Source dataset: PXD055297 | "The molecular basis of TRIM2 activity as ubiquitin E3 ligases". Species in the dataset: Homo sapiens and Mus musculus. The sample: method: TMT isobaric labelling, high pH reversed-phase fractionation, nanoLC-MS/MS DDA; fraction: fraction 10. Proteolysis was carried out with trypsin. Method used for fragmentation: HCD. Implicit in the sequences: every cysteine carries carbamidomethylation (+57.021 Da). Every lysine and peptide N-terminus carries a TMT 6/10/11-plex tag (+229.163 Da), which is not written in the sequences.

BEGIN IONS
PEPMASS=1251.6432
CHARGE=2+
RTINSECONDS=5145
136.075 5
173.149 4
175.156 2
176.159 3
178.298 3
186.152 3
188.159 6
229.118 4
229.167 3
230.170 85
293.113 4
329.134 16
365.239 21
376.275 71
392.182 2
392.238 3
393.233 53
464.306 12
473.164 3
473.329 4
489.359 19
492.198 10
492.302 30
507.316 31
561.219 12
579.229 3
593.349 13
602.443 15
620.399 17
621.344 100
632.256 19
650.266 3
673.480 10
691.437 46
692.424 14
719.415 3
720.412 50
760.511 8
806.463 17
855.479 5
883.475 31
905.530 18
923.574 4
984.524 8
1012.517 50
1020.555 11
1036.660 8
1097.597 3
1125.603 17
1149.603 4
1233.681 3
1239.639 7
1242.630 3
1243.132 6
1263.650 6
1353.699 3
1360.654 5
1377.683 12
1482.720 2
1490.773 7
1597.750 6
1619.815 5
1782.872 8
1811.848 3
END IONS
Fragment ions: 621.344 b3+, 230.170 tag ion, 376.275 y1+, 393.233 b1+, 720.412 b4+, 1012.517 b6+, 691.437 y4+, 883.475 b5+, 507.316 y2+, 492.302 b2+, 365.239 a1+, 905.530 y6+, 1125.603 b7+, 620.399 y3+, 806.463 y5+, 593.349 a3+, 464.306 a2+, 1377.683 y10+, 1020.555 y7+, 984.524 a6+, 1782.872 y13+, 1239.639 b8+, 1490.773 y11+, 1243.132 parent-NH3++, 1597.750 b11+, 1263.650 y9+, 1619.815 y12+, 855.479 a5+, 1360.654 y10-NH3+, 136.075 imm. Y, 293.113 internal-YE, 1149.603 y8+, 229.118 internal-VE, 473.164 internal-NNED, 1811.848 b13+, 1353.699 b9+, 1242.630 parent-H2O++, 1482.720 b10+, 392.182 internal-EVY
Interpretation: YVEVYEINNEDVDALMK
Estimated confidence: 0.99
Monoisotopic mass: 2501.2765 Da
Precursor mass error: -1.9 ppm
Intensity explained: 81%
Backbone bonds with an ion: 16 of 16
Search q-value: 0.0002